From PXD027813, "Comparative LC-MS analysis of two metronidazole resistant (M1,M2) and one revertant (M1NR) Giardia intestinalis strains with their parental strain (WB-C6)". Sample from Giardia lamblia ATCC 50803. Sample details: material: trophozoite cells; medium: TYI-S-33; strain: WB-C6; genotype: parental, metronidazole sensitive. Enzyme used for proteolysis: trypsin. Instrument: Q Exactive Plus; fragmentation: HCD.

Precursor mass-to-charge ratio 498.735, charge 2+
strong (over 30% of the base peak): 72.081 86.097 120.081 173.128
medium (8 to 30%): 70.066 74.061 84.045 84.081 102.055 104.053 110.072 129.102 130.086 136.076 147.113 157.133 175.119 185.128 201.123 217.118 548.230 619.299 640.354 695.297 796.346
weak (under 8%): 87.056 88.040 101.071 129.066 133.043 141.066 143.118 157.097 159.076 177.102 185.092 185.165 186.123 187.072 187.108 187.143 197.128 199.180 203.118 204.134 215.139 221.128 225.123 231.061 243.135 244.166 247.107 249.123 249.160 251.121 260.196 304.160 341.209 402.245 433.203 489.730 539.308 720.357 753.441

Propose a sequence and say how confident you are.
- SLTFDEER | 99%

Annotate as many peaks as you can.
86.097 is immonium L/I | 173.128 is a2 | 120.081 is immonium F | 201.123 is b2 | 796.346 is y6 | 175.119 is y1 | 84.045 is immonium E-H2O | 74.061 is immonium T | 548.230 is y4 | 102.055 is immonium E | 695.297 is y5 | 221.128 is TF-CO internal | 304.160 is y2 | 215.139 is LT internal | 88.040 is immonium D | 433.203 is y3 | 187.143 is LT-CO internal | 197.128 is LT-H2O internal | 489.730 is parent-H2O++ | 249.123 is TF internal

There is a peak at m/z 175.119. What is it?
m/z 175.119 corresponds to y1, i.e. the last residue (R), charge 1+.

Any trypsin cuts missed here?
It has none.

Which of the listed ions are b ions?
b2.